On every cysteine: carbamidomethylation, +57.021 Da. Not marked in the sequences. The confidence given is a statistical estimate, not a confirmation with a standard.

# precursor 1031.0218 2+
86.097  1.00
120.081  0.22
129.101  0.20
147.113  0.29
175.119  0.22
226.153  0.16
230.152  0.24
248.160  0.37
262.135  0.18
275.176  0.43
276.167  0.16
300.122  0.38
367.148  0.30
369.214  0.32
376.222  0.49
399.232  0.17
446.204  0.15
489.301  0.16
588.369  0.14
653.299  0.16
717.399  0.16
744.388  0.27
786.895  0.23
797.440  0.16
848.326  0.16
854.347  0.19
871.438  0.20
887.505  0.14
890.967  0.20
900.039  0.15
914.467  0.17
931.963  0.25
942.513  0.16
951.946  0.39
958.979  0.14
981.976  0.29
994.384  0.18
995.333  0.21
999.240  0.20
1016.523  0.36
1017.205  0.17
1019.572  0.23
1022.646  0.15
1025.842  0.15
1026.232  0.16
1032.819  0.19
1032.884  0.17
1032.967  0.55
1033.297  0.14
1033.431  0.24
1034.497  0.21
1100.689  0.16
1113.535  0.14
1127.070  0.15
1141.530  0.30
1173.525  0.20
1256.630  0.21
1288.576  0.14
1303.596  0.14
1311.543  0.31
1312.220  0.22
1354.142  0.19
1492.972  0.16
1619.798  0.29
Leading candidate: unassigned
Observed mass: 2060.029 Da

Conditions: Enzyme used for proteolysis: trypsin. The fragmentation method was CID.